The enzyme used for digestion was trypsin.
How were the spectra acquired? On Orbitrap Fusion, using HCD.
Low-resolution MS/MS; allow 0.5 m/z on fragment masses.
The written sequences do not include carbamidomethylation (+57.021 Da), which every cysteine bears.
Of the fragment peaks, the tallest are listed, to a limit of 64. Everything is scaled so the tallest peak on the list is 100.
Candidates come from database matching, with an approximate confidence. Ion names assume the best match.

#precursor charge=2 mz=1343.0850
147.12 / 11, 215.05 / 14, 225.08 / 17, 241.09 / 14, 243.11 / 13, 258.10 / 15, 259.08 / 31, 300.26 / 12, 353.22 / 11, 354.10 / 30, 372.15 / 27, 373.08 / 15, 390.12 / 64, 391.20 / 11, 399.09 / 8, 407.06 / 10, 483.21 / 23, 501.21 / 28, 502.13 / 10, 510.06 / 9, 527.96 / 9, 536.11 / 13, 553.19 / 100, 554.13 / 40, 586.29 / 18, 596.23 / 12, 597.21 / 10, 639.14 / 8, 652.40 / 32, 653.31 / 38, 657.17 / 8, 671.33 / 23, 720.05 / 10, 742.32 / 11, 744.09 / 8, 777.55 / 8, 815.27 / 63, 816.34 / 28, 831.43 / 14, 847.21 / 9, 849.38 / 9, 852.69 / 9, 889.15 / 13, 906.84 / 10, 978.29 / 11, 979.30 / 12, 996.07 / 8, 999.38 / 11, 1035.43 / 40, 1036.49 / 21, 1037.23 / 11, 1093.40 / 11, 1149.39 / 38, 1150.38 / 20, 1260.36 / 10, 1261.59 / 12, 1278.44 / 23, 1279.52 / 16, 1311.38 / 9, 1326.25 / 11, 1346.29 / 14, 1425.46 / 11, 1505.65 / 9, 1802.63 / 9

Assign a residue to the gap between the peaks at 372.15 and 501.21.
The step is 129.06; glutamate (E) has residue mass 129.04 and matches it.

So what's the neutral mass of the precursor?
First m/z − 1.00728, then × 2: 2684.155 Da.

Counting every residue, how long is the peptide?
Peptide length = 22 residues.

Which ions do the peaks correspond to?
y1 +K 147.12, y3 +NE 390.12, y4 +Y 553.19, y5 +V 652.40, y6 +Y 815.27, y7 +Y 978.29, y8 +G 1035.43, y9 +N 1149.39, y10 +E 1278.44, y11 +F 1425.46, b2 +EL 243.11, b3 +E 372.15, b4 +E 501.21, b6 +LG 671.33, b9 +VND 999.38, b11 +M[+15.9949]N 1260.36, y2-18 258.10, y2-17 259.08, y4-17 536.11, b2-18 225.08, b3-18 354.10, b4-18 483.21, b5-18 596.23, b6-18 653.31, a2 215.05, a5 586.29, a7 742.32, y3 M+1 391.20, b4 M+1 502.13, y4 M+1 554.13, y6 M+1 816.34, y8 M+1 1036.49, y9 M+1 1150.38, y10 M+1 1279.52

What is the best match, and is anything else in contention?
ELEELGVNDM[+15.9949]NFENGYYVYNEK
Assignment confidence: 99%

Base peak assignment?
m/z 553.19, ion y4, the last 4 residues (YNEK), charge 1+.

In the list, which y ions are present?
y1, y3, y4, y5, y6, y7, y8, y9, y10 and y11.

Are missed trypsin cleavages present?
Zero.

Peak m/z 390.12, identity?
The m/z 390.12 peak is y3, meaning the last 3 residues (NEK), charge 1+.